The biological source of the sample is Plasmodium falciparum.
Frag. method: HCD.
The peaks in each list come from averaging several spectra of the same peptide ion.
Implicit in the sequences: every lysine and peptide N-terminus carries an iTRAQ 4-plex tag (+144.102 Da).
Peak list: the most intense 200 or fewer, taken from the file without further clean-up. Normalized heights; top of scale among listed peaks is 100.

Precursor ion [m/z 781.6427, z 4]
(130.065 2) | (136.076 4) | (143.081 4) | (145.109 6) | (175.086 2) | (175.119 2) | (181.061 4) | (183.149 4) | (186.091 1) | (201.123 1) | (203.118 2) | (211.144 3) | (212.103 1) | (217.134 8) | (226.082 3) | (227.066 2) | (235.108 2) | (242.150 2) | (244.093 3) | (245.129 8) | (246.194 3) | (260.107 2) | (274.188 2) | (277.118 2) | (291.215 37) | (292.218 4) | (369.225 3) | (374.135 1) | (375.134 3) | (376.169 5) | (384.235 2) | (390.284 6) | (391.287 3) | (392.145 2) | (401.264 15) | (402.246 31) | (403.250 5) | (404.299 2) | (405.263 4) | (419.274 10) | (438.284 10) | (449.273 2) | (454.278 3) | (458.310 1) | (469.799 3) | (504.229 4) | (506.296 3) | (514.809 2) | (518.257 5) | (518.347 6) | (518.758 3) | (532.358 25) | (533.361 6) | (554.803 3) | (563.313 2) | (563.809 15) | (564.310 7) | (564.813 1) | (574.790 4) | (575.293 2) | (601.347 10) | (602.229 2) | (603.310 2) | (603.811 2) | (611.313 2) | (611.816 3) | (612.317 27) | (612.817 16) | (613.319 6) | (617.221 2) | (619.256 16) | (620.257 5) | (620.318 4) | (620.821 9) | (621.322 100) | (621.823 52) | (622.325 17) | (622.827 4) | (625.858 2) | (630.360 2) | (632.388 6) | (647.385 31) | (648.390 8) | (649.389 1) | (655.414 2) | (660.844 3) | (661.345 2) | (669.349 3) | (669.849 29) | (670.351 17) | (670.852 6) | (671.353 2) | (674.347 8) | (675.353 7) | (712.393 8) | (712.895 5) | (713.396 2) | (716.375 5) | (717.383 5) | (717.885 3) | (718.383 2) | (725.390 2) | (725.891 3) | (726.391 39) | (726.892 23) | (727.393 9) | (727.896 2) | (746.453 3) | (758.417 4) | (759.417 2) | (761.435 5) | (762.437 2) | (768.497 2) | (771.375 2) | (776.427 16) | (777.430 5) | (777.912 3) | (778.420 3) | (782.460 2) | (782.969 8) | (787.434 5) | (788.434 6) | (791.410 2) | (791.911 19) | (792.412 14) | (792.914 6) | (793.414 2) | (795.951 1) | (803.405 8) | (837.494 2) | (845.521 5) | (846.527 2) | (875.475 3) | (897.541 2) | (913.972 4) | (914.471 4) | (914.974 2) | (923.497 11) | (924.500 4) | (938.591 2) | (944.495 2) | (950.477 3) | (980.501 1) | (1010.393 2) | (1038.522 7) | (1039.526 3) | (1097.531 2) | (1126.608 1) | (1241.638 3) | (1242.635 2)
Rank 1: HTKIENDDPLMPFMQDFEDIQK, probability 0.99
Modified residues: only the fixed ones
Share of listed intensity explained: 76%
Order taken from the database: H1-K3, P12-F13, M14-Q15
Identified fragments: 145.109 = intact tag; 183.149 = internal-PL-CO; 211.144 = internal-PL; 217.134 = internal-LM-CO; 226.082 = internal-EN-H2O; 242.150 = internal-IQ; 244.093 = internal-EN; 245.129 = internal-LM; 260.107 = internal-MQ; 274.188 = y1-NH3; 277.118 = internal-FE; 291.215 = y1; 292.218 = y1 13C; 374.135 = internal-DFE-H2O; 375.134 = internal-MQD; 376.169 = internal-MPF; 392.145 = internal-DFE; 401.264 = y2-H2O; 402.246 = y2-NH3; 403.250 = y2-NH3 13C; 419.274 = y2; 449.273 = b5 2+; 504.229 = internal-PFMQ; 506.296 = b6 2+; 532.358 = y3; 533.361 = y3 13C; 554.803 = b7-H2O 2+; 563.809 = b7 2+; 564.310 = b7 2+ 13C; 564.813 = b7 2+ 13C2; 574.790 = y8-H2O 2+; 575.293 = y8-H2O 2+ 13C; 612.317 = b8-H2O 2+; 612.817 = b8-H2O 2+ 13C; 613.319 = b8-H2O 2+ 13C2; 619.256 = internal-PFMQD; 620.257 = internal-PFMQD 13C; 621.322 = b8 2+; 621.823 = b8 2+ 13C; 622.325 = b8 2+ 13C2; 622.827 = b8 2+ 13C3; 630.360 = y4-NH3; 647.385 = y4; 648.390 = y4 13C; 649.389 = y4 13C2; 655.414 = b3; 660.844 = b9-H2O 2+; 661.345 = b9-H2O 2+ 13C; 669.849 = b9 2+; 670.351 = b9 2+ 13C; 670.852 = b9 2+ 13C2; 671.353 = b9 2+ 13C3; 717.383 = b10-H2O 2+; 717.885 = b10-H2O 2+ 13C; 718.383 = b10-H2O 2+ 13C2; 726.391 = b10 2+; 726.892 = b10 2+ 13C; 727.393 = b10 2+ 13C2; 727.896 = b10 2+ 13C3; 758.417 = y5-H2O; 759.417 = y5-H2O 13C; 768.497 = b4; 771.375 = y11 2+; 776.427 = y5; 777.430 = y5 13C; 778.420 = y5 13C2; 791.911 = b11 2+; 792.412 = b11 2+ 13C; 792.914 = b11 2+ 13C2; 793.414 = b11 2+ 13C3; 897.541 = b5; 913.972 = b13 2+; 914.471 = b13 2+ 13C; 914.974 = b13 2+ 13C2; 923.497 = y6; 924.500 = y6 13C; 1038.522 = y7; 1039.526 = y7 13C; 1126.608 = b7; 1241.638 = b8; 1242.635 = b8 13C